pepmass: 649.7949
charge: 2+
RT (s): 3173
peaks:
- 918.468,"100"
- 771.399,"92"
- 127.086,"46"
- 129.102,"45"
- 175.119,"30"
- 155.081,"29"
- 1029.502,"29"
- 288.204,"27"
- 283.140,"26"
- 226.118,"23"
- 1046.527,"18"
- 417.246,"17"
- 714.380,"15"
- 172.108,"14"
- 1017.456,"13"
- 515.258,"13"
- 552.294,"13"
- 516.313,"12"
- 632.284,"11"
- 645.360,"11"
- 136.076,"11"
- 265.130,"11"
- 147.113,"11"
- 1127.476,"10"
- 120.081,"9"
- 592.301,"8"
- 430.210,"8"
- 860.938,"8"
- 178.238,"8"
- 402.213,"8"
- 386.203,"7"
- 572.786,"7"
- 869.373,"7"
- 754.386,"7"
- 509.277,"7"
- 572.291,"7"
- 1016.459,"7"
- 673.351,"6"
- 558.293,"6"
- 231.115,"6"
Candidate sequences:
1) GPQFGS[+79.9663]EVELR 0.99
PTMs: phosphorylation on S6
Molecular formula: C53H84N15O21P
Bond coverage: 8 of 10
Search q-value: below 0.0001
Neutral mass: 1297.575 Da
Residues whose order the peaks leave open: G1-P2, G5-S6
What each peak is:
Imm-F: 120.081
a2+: 127.086
b2+: 155.081
y1+: 175.119
PQ internal: 226.118
b3-H2O+: 265.130
b3+: 283.140
y2+: 288.204
y7-H3PO4++: 386.203
a4+: 402.213
y3+: 417.246
b4+: 430.210
y4+: 516.313
y10-H3PO4++: 572.291
y5+: 645.360
y6-H3PO4+: 714.380
y7-H3PO4+: 771.399
y7+: 869.373
y8-H3PO4+: 918.468
y9-H3PO4+: 1046.527
y9-NH3+: 1127.476

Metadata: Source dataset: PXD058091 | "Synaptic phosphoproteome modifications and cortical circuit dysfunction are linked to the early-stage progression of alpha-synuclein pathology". The biological material was derived from Mus musculus. Sample conditions: strain: C57; material: sensorimotor cortex homogenate; treatment: monomeric alpha-synuclein (control); time: 3 months post-injection; extract: phosphopeptide enrichment (PolyMAC). Digested with trypsin. Spectra were acquired by HCD fragmentation; the instrument was Orbitrap Fusion Lumos.